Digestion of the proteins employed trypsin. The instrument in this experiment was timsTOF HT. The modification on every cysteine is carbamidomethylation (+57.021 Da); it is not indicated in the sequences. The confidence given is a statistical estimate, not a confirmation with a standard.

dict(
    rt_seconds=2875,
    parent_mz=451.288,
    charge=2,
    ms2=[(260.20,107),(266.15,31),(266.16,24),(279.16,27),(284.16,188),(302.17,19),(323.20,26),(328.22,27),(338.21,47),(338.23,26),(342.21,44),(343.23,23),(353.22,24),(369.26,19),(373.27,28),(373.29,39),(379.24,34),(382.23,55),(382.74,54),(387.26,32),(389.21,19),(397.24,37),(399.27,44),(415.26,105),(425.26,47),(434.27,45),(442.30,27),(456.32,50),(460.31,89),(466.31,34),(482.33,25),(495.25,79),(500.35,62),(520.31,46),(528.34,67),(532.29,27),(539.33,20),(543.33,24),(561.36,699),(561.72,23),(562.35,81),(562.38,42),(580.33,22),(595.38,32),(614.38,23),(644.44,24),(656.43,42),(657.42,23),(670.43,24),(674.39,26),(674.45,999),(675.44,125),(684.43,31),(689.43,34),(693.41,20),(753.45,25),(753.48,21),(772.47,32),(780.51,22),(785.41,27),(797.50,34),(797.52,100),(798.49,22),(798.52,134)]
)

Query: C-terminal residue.
Lysine, i.e. K.

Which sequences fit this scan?
  NIITSLLK: firm

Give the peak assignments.
y2 = 260.20 | internal-ITS-H2O = 284.16 | internal-ITS = 302.17 | internal-IIT = 328.22 | y4-H2O = 442.30 | y4 = 460.31 | y5 = 561.36 | y6-H2O = 656.43 | y6-NH3 = 657.42 | y6 = 674.45